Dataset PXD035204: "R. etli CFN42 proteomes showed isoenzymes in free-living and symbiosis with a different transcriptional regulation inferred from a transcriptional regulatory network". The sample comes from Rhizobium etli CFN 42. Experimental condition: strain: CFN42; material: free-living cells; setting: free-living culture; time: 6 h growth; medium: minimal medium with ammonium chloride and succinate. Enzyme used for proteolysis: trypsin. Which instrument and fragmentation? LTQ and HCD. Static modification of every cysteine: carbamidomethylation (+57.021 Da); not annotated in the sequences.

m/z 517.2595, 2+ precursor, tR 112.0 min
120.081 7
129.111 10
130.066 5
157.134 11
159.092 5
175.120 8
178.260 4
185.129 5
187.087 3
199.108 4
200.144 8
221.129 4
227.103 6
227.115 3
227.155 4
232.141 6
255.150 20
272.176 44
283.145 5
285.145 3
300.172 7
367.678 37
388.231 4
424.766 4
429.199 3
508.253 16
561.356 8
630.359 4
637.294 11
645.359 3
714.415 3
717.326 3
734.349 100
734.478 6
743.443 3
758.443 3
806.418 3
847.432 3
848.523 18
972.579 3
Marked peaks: 175.120 [y1]; 232.141 [y2]; 508.253 [y4]; 637.294 [y5]; 734.349 [y6]; 367.678 [y6(2+)]; 847.432 [y7]; 300.172 [b2]; 717.326 [y6-17]; 272.176 [a2]; 199.108 [int. PE-28]; 227.103 [int. PE]; 120.081 [Imm-F]; 159.092 [Imm-W]
Ranking: {"WLPEFEGR": "very strong, 99%"}
Molecular formula: C49H68N12O13 | Share of listed intensity explained: 63% | Bonds covered: 6 of 7 | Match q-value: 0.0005 | Protein: Beta-D-galactosidase protein (lacZ2, Q2K3X6) | Taxon: Rhizobium etli | Neutral mass: 1032.504 Da